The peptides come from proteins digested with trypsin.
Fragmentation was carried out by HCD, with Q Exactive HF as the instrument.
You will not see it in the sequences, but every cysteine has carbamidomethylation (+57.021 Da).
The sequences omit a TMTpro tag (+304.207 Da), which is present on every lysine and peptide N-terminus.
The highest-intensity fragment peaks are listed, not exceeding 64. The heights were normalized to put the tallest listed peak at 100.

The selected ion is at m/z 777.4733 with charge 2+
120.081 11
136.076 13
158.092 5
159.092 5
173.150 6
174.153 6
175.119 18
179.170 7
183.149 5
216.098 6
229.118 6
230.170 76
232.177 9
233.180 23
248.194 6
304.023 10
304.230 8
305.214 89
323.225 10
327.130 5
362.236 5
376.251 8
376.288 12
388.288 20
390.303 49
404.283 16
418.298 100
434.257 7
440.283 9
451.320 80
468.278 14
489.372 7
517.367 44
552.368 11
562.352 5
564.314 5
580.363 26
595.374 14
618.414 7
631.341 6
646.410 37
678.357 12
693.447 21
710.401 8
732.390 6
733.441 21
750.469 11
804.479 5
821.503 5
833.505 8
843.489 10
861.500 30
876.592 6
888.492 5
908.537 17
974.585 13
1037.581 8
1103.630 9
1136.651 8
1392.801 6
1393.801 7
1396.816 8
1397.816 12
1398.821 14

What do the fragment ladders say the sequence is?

Precursor m/z = 777.4733, charge = 2+, neutral mass = 1552.932 Da.

y ladder from the C-terminus, baseline water + proton = 19.018:
y1 451.320: +432.302 = K(+304.21)
y2 580.363: +129.043 = E
y3 693.447: +113.084 = L/I
y4 821.503: +128.056 = Q
y5 908.537: +87.034 = S
y6 1037.581: +129.044 = E
y7 1136.651: +99.070 = V
From: last y ion; to: whole peptide (MH+); difference: 417.29 = L/I with the terminal +304.21

b ladder as read from the N-terminus, with a proton (1.007) as the base:
b1 418.298: +417.291 = L/I with the terminal +304.21
b2 517.367: +99.069 = V
b3 646.410: +129.043 = E
b4 733.441: +87.031 = S
b5 861.500: +128.059 = Q
b6 974.585: +113.085 = L/I
b7 1103.630: +129.045 = E
Spacing between the final b ion and MH+ minus water: 432.30 = K(+304.21)

With a calculated mass of 1552.932 Da, LVESQLEK is the matched peptide. The mass differences alone cannot distinguish L from I.

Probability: 0.99
Assigned peaks:
451.320 y1
580.363 y2
693.447 y3
821.503 y4
908.537 y5
1037.581 y6
1136.651 y7
418.298 b1
517.367 b2
646.410 b3
733.441 b4
861.500 b5
974.585 b6
1103.630 b7
562.352 y2-H2O
804.479 y4-NH3
843.489 b5-H2O
390.303 a1
489.372 a2
618.414 a3
833.505 a5
216.098 internal SQ
229.118 internal VE
305.214 whole tag